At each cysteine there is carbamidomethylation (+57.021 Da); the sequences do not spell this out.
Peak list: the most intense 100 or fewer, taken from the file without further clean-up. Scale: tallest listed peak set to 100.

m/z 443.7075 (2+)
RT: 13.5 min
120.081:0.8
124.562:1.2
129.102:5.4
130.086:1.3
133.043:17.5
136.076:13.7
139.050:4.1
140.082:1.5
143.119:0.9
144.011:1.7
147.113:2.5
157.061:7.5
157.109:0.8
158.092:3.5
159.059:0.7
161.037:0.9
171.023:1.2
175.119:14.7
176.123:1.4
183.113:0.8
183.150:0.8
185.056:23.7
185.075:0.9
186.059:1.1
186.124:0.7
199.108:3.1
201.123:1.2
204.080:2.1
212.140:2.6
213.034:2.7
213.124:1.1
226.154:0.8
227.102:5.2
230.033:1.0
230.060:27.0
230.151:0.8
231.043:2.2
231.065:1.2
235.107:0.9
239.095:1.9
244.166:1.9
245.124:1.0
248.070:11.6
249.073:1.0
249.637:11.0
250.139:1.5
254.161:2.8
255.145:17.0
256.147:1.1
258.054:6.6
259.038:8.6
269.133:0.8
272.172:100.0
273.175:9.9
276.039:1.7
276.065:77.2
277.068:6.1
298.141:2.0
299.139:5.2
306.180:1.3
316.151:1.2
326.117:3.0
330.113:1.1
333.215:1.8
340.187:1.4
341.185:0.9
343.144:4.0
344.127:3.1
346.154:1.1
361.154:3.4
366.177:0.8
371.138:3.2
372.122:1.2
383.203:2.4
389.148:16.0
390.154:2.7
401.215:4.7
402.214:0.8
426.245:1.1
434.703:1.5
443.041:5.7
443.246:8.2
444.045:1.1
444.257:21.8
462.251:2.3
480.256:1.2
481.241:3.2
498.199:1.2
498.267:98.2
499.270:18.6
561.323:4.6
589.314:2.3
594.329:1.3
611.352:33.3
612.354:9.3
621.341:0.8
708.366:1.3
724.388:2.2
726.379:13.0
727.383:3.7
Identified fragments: y1 +R 175.119; y2 +P 272.172; y3 +E 401.215; y4 +P 498.267; y4^2+ 249.637; y5 +L 611.352; y5^2+ 306.180; y6 +D 726.379; b2 +CD 276.065; b3 +L 389.148; y1-H2O 157.109; y1-NH3 158.092; y2-H2O 254.161; y2-NH3 255.145; y3-H2O 383.203; y4-H2O 480.256; y4-NH3 481.241; y5-NH3 594.329; y6-H2O 708.366; b2-H2O 258.054; b3-H2O 371.138; a1 133.043; a2 248.070; a3 361.154; precursor-H2O^2+ 434.703; internal-PE-CO 199.108; internal-PE 227.102; internal-LPE 340.187; y1 iso1 176.123; a2 iso1 249.073; y4^2+ iso1 250.139; y2-NH3 iso1 256.147; y2 iso1 273.175; b2 iso1 277.068; b3 iso1 390.154; y3 iso1 402.214; y4 iso1 499.270; y5 iso1 612.354; y6 iso1 727.383
Peptide: CDLPEPR, secure, 99%
Mods: only the fixed ones
Molecular formula: C36H59N11O13S
Monoisotopic mass: 885.4015 Da
Error: -1.1 ppm
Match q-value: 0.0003
Taxon: Homo sapiens
Precursor neutral mass: 885.400 Da
Peptide ends: one end was not made by the enzyme
Order not shown by the fragments: none

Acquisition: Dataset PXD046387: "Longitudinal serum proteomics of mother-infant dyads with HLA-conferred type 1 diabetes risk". Origin (species): Homo sapiens. Experimental condition: material: serum; clinical group: HLA-conferred type 1 diabetes risk; time: time of delivery. Digestion enzyme: trypsin. Mass spectrometer Q Exactive HF, fragmentation HCD.